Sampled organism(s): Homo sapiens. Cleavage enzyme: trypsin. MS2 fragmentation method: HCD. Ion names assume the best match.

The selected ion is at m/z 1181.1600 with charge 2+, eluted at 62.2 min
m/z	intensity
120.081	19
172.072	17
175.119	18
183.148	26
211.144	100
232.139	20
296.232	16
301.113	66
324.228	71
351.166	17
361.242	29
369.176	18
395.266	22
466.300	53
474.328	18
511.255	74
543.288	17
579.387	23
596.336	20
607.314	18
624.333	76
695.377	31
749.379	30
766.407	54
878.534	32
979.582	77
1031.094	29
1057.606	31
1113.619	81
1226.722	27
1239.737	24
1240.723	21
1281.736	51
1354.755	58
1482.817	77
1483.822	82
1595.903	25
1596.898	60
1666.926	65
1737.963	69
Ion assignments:
y3	361.242
y4	474.328
y8	878.534
y9	979.582
y11	1239.737
y12	1354.755
y13	1482.817
y14	1595.903
y15	1666.926
y16	1737.963
y19(2+)	1031.094
b2	172.072
b3	301.113
b5	511.255
b6	624.333
b7	695.377
b8	766.407
b6-17	607.314
b8-17	749.379
a6	596.336
int. PL-28	183.148
int. PL	211.144
int. PLI	324.228
int. PLIA	395.266
int. PLIAA	466.300
int. PLIAAI	579.387
immonium F	120.081
y13 isotope	1483.822
Match: NGEPLIAAIQDFLTGAYLLTLK
Reliability: almost certain, 99%
Modifications: none | Bond coverage: 13 of 21 | Protein match: DNA-directed RNA polymerase III subunit RPC1 (POLR3A, O14802) | Species: Homo sapiens